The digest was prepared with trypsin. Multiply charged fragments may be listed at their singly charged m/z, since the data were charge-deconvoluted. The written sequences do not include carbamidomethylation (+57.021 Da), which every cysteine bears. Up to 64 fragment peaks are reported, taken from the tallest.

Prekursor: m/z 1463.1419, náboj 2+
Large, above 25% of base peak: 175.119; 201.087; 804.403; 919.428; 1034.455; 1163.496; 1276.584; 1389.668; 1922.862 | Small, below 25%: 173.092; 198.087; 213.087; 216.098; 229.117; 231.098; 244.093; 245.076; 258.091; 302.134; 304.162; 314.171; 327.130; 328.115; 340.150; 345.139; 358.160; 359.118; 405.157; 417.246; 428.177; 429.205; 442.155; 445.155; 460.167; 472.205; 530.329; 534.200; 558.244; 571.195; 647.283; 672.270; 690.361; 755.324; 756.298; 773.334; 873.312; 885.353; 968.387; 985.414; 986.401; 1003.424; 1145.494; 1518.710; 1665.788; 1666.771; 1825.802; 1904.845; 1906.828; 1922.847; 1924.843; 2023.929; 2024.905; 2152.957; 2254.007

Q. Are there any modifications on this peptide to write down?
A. Negative.

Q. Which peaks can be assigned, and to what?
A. 173.092 a2, 175.119 y1, 198.087 internal NT-H2O, 201.087 b2, 213.087 internal TE-H2O, 216.098 internal NT, 229.117 internal ID, 231.098 internal TE, 244.093 internal EN, 245.076 internal DE, 258.091 internal PC, 304.162 y2, 314.171 b3, 327.130 internal ENT-H2O, 340.150 internal EID-H2O, 345.139 internal ENT, 358.160 internal EID, 359.118 internal DEN, 405.157 internal PCF, 417.246 y3, 460.167 internal DENT, 472.205 internal IDEN, 530.329 y4, 534.200 internal PCFE, 558.244 b5, 647.283 internal PCFEL, 690.361 y5, 755.324 b7-H2O, 756.298 b7-NH3, 773.334 b7, 804.403 y6, 885.353 b8-NH3, 919.428 y7, 985.414 b9-H2O, 986.401 b9-NH3, 1003.424 b9, 1034.455 y8, 1145.494 y9-H2O, 1163.496 y9, 1276.584 y10, 1389.668 y11, 1518.710 y12, 1665.788 y13, 1825.802 y14, 1904.845 y15-H2O, 1922.862 y15, 2023.929 y16, 2152.957 y17, 2254.007 y18

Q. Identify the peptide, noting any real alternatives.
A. AEIDENTETPCFELLEDDNCILER
How sure: 0.99

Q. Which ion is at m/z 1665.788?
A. Peak m/z 1665.788 -> y13: the last 13 residues (FELLEDDNCILER), charge 1+.

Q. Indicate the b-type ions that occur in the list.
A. b2, b3, b5, b7 and b9.

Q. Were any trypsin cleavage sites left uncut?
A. No, none.